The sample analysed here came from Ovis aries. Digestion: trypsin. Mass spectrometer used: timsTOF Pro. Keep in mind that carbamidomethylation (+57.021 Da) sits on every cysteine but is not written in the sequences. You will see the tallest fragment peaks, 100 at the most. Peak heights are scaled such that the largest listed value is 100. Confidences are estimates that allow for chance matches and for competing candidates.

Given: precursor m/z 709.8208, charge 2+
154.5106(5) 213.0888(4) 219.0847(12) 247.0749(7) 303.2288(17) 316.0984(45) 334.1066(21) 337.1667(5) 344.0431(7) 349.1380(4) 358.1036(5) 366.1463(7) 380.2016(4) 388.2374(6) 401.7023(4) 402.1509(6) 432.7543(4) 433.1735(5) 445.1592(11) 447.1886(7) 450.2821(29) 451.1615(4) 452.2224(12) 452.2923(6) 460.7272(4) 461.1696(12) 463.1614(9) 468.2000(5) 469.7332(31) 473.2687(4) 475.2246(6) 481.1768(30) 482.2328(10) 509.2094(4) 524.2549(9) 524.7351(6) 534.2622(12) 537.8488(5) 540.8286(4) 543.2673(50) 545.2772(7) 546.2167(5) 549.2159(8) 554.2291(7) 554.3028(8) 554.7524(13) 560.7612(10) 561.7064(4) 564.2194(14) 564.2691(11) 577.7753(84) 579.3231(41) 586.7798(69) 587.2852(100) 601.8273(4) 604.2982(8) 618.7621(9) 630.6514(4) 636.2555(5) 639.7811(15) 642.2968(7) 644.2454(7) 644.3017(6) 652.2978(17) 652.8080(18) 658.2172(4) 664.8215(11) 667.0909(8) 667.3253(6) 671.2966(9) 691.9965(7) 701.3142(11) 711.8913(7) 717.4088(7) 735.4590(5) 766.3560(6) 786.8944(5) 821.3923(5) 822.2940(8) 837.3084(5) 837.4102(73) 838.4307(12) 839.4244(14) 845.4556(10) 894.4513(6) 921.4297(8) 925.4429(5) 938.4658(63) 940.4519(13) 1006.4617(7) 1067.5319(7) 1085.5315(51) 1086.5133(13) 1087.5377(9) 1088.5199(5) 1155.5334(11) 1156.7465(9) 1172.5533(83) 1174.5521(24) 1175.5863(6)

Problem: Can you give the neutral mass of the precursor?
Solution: Result 1417.627 Da; calc: (m/z − 1.00728) × 2.

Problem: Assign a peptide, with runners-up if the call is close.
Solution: DMSFTEEEFKR (99%)

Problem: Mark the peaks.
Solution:
247.0749 → b2
316.0984 → b3-H2O
334.1066 → b3
366.1463 → internal MSF
450.2821 → y3
460.7272 → y7-H2O++
463.1614 → b4-H2O
469.7332 → y7++
481.1768 → b4
534.2622 → y8-H2O++
543.2673 → y8++
564.2194 → b5-H2O
577.7753 → y9-H2O++
579.3231 → y4
586.7798 → y9++
587.2852 → y9++ isotope
652.2978 → y10++
701.3142 → precursor-NH3++
822.2940 → b7-H2O
837.4102 → y6
921.4297 → y7-NH3
938.4658 → y7
1067.5319 → y8-H2O
1085.5315 → y8
1155.5334 → y9-NH3
1172.5533 → y9